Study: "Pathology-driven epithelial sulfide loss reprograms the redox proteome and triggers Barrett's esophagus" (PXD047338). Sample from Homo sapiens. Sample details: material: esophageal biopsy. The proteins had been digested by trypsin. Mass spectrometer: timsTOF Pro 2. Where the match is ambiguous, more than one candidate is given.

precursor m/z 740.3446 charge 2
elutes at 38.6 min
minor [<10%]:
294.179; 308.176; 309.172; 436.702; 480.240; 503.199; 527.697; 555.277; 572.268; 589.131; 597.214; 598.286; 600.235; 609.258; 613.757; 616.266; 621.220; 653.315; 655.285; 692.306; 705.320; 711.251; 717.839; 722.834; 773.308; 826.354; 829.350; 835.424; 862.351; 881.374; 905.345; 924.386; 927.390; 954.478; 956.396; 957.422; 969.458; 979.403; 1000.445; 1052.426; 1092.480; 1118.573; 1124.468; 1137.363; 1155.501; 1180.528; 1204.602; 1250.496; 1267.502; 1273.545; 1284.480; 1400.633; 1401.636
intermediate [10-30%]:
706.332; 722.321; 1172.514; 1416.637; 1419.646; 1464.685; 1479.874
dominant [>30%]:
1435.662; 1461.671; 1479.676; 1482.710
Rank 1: LGHPDTLNQGEFK with an aluminium ion in place of three protons (+23.958 Da) (unlocalised)
Chance of being right: 40%
Lower-ranked matches: another sequence or form (prob. 60%)
Peak labels: 294.18 -> y2 | 308.18 -> b3 | 436.70 -> b8²⁺ | 480.24 -> y4 | 655.29 -> y11²⁺ | 705.32 -> y6-NH3 | 835.42 -> y7 | 1000.45 -> b9 | 1155.50 -> y10-NH3 | 1172.51 -> y10 | 1479.68 -> parent